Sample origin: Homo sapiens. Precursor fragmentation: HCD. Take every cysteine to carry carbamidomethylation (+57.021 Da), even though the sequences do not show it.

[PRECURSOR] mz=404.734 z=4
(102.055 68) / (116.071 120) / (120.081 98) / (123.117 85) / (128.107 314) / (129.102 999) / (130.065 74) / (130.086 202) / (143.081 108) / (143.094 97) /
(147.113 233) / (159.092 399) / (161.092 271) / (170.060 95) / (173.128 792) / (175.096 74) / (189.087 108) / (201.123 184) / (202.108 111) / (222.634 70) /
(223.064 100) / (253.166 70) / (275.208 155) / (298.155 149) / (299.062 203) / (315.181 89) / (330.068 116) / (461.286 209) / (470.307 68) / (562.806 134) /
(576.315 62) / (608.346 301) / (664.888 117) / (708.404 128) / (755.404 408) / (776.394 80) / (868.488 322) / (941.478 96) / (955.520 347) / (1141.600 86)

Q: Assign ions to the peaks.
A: y1-H2O = 129.102; a2 = 173.128; imm. W = 159.092; y10(2+) = 608.346; y1 = 147.113; y3 = 461.286; y1-NH3 = 130.086; b2 = 201.123; y2 = 275.208; y12(2+) = 708.404; y11(2+) = 664.888; y6 = 776.394; y3-NH3(2+) = 222.634; imm. E = 102.055; int. SILR = 470.307; y4 = 576.315

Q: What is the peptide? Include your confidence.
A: VTSILRVAAEDWKK
Estimated confidence: 0.99

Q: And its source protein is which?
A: Immunoglobulin alpha-2 heavy chain (P0DOX2), residues 396 to 409 (shared; other genes: 2).